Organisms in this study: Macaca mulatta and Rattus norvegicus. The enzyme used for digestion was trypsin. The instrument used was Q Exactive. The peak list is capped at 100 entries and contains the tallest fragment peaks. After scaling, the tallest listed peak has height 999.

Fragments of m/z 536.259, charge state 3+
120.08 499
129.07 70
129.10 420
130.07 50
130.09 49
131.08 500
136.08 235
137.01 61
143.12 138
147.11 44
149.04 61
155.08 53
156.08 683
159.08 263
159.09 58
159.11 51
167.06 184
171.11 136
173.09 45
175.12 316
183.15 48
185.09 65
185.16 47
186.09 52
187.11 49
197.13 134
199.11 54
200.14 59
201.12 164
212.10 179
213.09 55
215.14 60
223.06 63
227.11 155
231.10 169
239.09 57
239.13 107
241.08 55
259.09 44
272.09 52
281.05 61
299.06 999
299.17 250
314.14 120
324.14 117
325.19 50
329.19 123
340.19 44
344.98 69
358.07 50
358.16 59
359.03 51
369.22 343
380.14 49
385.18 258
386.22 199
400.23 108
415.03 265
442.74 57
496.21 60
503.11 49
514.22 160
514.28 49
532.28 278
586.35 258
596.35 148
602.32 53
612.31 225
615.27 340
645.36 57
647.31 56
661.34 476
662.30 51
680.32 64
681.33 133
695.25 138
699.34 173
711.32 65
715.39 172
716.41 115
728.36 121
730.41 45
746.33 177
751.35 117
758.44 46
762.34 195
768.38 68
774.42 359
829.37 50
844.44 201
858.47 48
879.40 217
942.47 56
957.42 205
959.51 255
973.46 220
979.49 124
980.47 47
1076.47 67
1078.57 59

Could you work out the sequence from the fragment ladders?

Precursor m/z = 536.259, charge = 3+, neutral mass = 1605.755 Da.

y ladder, read from the C-terminal end, beginning with water plus a proton (19.018):
y1 156.08: +137.06 = H
y2 227.11: +71.03 = A
y3 314.14: +87.03 = S
y4 385.18: +71.04 = A
y5 514.22: +129.04 = E
y6 615.27: +101.05 = T
y7 728.36: +113.09 = L/I
Delta (MH+ - last y): 878.40 = an unassigned stretch

b series from the N-terminal end, starting value H+ (1.007):
b? 680.32: +679.31 = an unassigned stretch
b? 751.35: +71.03 = A
b? 879.40: +128.05 = Q

What the steps support is (679.31 Da)AQLTEASAH; they leave the rest open. Leu and Ile weigh the same, so both are written L.

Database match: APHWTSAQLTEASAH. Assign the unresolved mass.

APHWTS accounts for the 679.31 gap (calc. 679.308).
Total: 1605.754 Da calculated, 1605.755 Da from the precursor.

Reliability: 99%
Peak annotations:
- 156.08: y1
- 615.27: y6
- 385.18: y4
- 879.40: b8
- 514.22: y5
- 227.11: y2
- 728.36: y7
- 314.14: y3
- 751.35: b7
- 711.32: y13-NH3 2+
- 680.32: b6
- 496.21: y5-H2O
- 159.09: imm W
- 647.31: b12 2+
- 662.30: b6-H2O